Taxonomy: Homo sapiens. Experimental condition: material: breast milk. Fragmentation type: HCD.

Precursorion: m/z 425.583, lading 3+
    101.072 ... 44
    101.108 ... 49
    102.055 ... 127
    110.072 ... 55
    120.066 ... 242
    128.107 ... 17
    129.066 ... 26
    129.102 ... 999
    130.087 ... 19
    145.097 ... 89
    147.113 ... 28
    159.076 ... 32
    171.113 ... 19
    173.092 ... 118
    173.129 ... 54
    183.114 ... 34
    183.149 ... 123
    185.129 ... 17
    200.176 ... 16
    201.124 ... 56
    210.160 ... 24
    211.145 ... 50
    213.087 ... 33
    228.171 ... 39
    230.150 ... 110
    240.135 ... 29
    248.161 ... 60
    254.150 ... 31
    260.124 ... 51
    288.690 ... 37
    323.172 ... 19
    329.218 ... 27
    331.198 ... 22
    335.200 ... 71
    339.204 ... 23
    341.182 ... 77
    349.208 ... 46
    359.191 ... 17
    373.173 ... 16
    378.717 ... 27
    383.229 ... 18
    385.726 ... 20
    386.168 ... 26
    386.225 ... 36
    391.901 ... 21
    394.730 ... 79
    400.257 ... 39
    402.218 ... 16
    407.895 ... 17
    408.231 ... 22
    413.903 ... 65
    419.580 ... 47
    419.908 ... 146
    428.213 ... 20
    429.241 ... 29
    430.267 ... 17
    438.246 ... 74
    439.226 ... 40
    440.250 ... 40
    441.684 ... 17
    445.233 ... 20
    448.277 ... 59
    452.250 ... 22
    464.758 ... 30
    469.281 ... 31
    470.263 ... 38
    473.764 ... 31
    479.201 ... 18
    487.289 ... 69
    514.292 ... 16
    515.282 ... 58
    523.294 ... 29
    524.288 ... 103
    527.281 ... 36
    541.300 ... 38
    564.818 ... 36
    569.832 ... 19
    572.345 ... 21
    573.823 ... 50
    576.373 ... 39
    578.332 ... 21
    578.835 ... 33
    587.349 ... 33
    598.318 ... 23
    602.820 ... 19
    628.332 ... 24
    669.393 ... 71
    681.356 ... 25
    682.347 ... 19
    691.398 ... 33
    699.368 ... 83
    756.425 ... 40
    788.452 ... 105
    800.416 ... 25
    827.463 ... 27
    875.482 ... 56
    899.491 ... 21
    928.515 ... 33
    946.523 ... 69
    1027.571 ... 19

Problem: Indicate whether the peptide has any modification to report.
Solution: No reportable modification.

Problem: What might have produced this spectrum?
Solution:
  KVTASPDKVTKT	very high, 99%

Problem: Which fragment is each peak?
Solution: [(120.066, "y1"), (248.161, "y2"), (349.208, "y3"), (448.277, "y4"), (576.373, "y5"), (288.690, "y5(2+)"), (691.398, "y6"), (788.452, "y7"), (394.730, "y7(2+)"), (875.482, "y8"), (438.246, "y8(2+)"), (946.523, "y9"), (473.764, "y9(2+)"), (524.288, "y10(2+)"), (573.823, "y11(2+)"), (228.171, "b2"), (329.218, "b3"), (400.257, "b4"), (487.289, "b5"), (699.368, "b7"), (827.463, "b8"), (1027.571, "b10"), (514.292, "b10(2+)"), (102.055, "y1-H2O"), (230.150, "y2-H2O"), (331.198, "y3-H2O"), (430.267, "y4-H2O"), (385.726, "y7-H2O(2+)"), (429.241, "y8-H2O(2+)"), (928.515, "y9-H2O"), (464.758, "y9-H2O(2+)"), (515.282, "y10-H2O(2+)"), (564.818, "y11-H2O(2+)"), (210.160, "b2-H2O"), (211.145, "b2-NH3"), (383.229, "b4-NH3"), (469.281, "b5-H2O"), (470.263, "b5-NH3"), (681.356, "b7-H2O"), (682.347, "b7-NH3"), (341.182, "b7-H2O(2+)"), (569.832, "b11-NH3(2+)"), (101.108, "a1"), (200.176, "a2"), (419.580, "precursor-H2O(3+)"), (419.908, "precursor-NH3(3+)"), (145.097, "internal-TA-CO"), (159.076, "internal-AS"), (173.092, "internal-TA"), (173.129, "internal-VT-CO"), (183.114, "internal-VT-H2O"), (201.124, "internal-VT"), (213.087, "internal-PD"), (260.124, "internal-TAS"), (359.191, "internal-VTAS"), (428.213, "internal-SPDK"), (440.250, "internal-PDKV"), (541.300, "internal-PDKVT"), (669.393, "internal-PDKVTK")]

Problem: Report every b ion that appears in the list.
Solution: b2, b3, b4, b5, b7, b8 and b10.

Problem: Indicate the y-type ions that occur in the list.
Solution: y1, y2, y3, y4, y5, y6, y7, y8, y9, y10 and y11.